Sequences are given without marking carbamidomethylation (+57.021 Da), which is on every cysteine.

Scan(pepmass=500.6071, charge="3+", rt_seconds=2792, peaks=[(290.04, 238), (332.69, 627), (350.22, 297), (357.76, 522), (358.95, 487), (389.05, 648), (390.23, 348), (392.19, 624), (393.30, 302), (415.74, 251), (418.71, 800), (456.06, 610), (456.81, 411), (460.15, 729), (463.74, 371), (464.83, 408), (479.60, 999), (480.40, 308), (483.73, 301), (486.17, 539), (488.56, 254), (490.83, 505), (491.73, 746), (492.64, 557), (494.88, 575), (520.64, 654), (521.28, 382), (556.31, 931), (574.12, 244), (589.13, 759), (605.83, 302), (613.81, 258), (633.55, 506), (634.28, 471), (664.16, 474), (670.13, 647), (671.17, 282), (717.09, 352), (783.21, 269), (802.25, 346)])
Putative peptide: KAEIEVLQEAVDR (confidence 0.99)
Elemental formula: C64H110N18O23
Calculated monoisotopic mass: 1498.7991 Da
Explained intensity: 39%
Cleavages seen: 6 of 12
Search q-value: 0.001
Precursor neutral mass: 1498.799 Da
Order not shown by the fragments: K1-V6, D12-R13
Annotated peaks: 556.31 (b10^2+); 589.13 (y5); 460.15 (y4); 520.64 (b9^2+); 389.05 (y3); 670.13 (b6); 392.19 (b7^2+); 456.06 (b8^2+); 717.09 (y6); 605.83 (b11^2+); 350.22 (y6-H2O^2+); 671.17 (b6 M+1); 783.21 (b7); 415.74 (y7^2+); 290.04 (y2)

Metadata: The protease used was trypsin. The technique used to fragment the peptides was CID. The fragment scans are low resolution (about ±0.5 m/z).